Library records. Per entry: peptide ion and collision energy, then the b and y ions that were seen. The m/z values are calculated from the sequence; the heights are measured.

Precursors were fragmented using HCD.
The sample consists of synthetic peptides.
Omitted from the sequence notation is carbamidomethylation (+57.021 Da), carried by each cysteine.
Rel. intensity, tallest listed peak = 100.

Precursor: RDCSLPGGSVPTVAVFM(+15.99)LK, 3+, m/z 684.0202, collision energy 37
147.113|17[y1+]  260.197|10[y2+]  272.135|5[b2+]  407.232|14[y3+]
511.291|14[y9++]  519.198|17[b4+]  554.301|30[y4+]  632.282|100[b5+]
653.369|22[y5+]  724.406|34[y6+]  786.356|6[b7+]  823.475|22[y7+]
843.378|20[b8+]  924.522|17[y8+]  930.410|71[b9+]  1021.575|37[y9+]
1029.478|37[b10+]

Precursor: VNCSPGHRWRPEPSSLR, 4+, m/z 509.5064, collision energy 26
175.119|1[y1+]  214.119|7[b2+]  374.149|2[b3+]  474.257|1[y11+++]
492.902|1[b12+++]  493.264|1[y12+++]  525.615|10[y13+++]  554.625|19[y14+++]
559.320|1[y5+]  607.969|85[y15+++]  645.983|100[y16+++]  785.415|1[y7+]

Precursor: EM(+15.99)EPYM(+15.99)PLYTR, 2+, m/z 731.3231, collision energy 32
175.119|7[y1+]  276.167|16[y2+]  277.085|22[b2+]  325.187|1[y5++]
398.705|3[y6++]  406.128|7[b3+]  439.230|17[y3+]  480.236|2[y7++]
528.763|28[y8++]  593.284|1[y9++]  649.367|100[y5+]  666.244|1[b5+]
796.402|18[y6+]  813.279|2[b6+]  959.466|10[y7+]  1056.518|40[y8+]
1185.561|14[y9+]

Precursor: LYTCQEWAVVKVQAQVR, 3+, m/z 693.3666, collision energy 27
175.119|4[y1+]  274.187|1[y2+]  277.155|28[b2+]  350.709|1[y6++]
378.202|6[b3+]  402.246|2[y3+]  414.756|7[y7++]  464.290|6[y8++]
473.283|6[y4+]  513.825|4[y9++]  538.233|1[b4+]  549.343|8[y10++]
642.383|14[y11++]  666.292|1[b5+]  700.410|19[y6+]  706.904|15[y12++]
770.933|27[y13++]  795.334|1[b6+]  828.505|14[y7+]  850.949|29[y14++]
901.473|100[y15++]  927.573|12[y8+]  981.413|1[b7+]  983.004|13[y16++]
1026.642|6[y9+]  1052.451|1[b8+]  1097.679|5[y10+]  1151.519|1[b9+]
1250.587|1[b10+]  1283.758|3[y11+]  1412.801|1[y12+]

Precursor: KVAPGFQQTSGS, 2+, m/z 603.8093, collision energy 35
106.050|63[y1+]  163.071|36[y2+]  228.171|31[b2+]  250.103|18[y3+]
299.208|100[b3+]  351.151|11[y4+]  364.708|5[b7++]  396.261|4[b4+]
428.737|4[b8++]  453.282|12[b5+]  479.210|5[y5+]  551.288|5[b11++]
600.350|22[b6+]  728.409|22[b7+]  856.468|19[b8+]  908.411|42[y9+]
957.515|8[b9+]  979.448|39[y10+]  1044.547|4[b10+]  1078.516|30[y11+]

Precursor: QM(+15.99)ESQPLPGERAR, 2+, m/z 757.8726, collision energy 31
175.119|53[y1+]  276.101|17[b2+]  402.257|29[y3+]  448.259|27[y8++]
555.804|100[y10++]  620.326|32[y11++]  685.374|50[y6+]  693.843|24[y12++]
895.511|73[y8+]

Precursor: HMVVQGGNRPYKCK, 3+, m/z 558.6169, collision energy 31
147.113|11[y1+]  269.107|52[b2+]  307.143|24[y2+]  368.175|15[b3+]
435.238|4[y3+]  467.243|6[b4+]  490.248|6[b9++]  540.274|7[y9++]
595.302|9[b5+]  604.304|15[y10++]  620.306|5[b11++]  653.838|33[y11++]
684.354|18[b12++]  695.354|8[y5+]  703.372|100[y12++]  764.369|4[b13++]
768.892|65[y13++]  1079.542|11[y9+]  1207.600|5[y10+]  1306.668|3[y11+]

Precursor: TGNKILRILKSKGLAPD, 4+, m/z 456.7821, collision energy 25
134.045|2[y1+]  159.076|1[b2+]  231.098|17[y2+]  302.135|1[y3+]
408.931|1[b11+++]  508.331|4[b14+++]  518.003|1[y14+++]  532.010|100[b15+++]
564.361|1[b16+++]  569.377|1[b10++]  575.024|1[y16+++]  712.453|1[y13++]